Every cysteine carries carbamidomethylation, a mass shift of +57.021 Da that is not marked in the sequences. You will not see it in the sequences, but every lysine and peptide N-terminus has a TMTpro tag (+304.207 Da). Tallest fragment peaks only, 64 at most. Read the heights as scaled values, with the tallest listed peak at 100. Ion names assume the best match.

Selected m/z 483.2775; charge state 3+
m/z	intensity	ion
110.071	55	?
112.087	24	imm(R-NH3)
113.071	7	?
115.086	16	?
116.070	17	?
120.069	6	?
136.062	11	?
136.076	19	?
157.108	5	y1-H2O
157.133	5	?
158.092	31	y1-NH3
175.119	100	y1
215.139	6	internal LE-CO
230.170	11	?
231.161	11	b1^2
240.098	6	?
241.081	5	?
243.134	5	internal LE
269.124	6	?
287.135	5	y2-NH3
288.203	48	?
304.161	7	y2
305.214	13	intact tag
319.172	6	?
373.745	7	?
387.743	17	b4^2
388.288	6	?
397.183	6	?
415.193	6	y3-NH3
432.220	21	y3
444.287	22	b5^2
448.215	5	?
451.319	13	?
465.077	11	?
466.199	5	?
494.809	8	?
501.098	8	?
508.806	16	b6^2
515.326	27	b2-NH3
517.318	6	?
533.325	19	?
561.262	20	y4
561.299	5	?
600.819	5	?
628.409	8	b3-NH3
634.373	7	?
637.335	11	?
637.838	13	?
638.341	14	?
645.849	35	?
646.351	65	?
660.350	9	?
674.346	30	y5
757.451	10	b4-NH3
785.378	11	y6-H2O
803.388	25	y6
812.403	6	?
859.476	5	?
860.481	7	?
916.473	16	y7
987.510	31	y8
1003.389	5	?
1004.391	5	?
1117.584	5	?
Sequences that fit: {"RALELEQER": "very strong, 99%"}
PTMs: only the fixed ones
Molecular formula: C55[13C]7H107N17[15N]2O20
Calculated mass: 1446.8115 Da
Intensity explained: 48%
Cleavages seen: 8 of 8
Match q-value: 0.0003
From protein: Moesin (MSN, P26038)
Residues: 371-379
Species: Homo sapiens
Probable co-eluting peptide: LDTHNLESGR [z=3] - y3 319.172, y4 448.215, b2 533.325, y5 561.299, b3 634.373, y7 812.403

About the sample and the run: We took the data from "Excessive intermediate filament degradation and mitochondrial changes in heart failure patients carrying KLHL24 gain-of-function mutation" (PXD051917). The sample derives from Homo sapiens. Protein cleavage by trypsin. The instrument in this experiment was Orbitrap Exploris 480; ions were fragmented by HCD.